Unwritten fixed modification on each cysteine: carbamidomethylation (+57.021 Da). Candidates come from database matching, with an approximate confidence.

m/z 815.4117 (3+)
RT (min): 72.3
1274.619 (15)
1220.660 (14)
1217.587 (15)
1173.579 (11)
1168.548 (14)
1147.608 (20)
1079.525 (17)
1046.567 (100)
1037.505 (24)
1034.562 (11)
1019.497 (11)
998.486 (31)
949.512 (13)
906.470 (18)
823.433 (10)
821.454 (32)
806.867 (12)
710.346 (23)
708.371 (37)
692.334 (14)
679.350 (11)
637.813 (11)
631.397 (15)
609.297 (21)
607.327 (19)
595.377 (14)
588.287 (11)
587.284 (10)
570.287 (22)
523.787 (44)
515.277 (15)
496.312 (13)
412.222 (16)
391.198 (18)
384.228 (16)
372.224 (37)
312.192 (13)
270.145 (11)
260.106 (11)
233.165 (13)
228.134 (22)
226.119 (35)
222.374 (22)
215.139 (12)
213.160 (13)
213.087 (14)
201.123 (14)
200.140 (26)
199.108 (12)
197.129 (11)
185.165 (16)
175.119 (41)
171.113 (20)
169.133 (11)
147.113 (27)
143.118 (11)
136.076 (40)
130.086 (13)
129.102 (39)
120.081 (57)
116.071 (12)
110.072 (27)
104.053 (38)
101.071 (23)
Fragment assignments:
y1 +R	175.119
y5	607.327
y6 +T	708.371
y7 +L	821.454
y8 +Q	949.512
y9 +P	1046.567
y9²⁺	523.787
y10 +T	1147.608
b5	609.297
b6 +T	710.346
b8 +PV	906.470
b9 +M	1037.505
b10 +M	1168.548
y9-NH3²⁺	515.277
b6-H2O	692.334
b9-H2O	1019.497
immonium Q	101.071
immonium M	104.053
immonium H	110.072
Call: EQTLHTPVMMQTPQLTSTIMR isolated at M+1
How sure: very likely
Alternative assignments: -
Monoisotopic mass: 2442.2069 Da | Source protein: Cohesin subunit SA-2 (STAG2, Q8N3U4) | Residues: 1107-1127

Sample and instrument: Species of origin: Homo sapiens. The sample: material: kidney tissue; method: LC-MS/MS, Q Exactive HF. Digestion was done with trypsin. Fragmentation | HCD.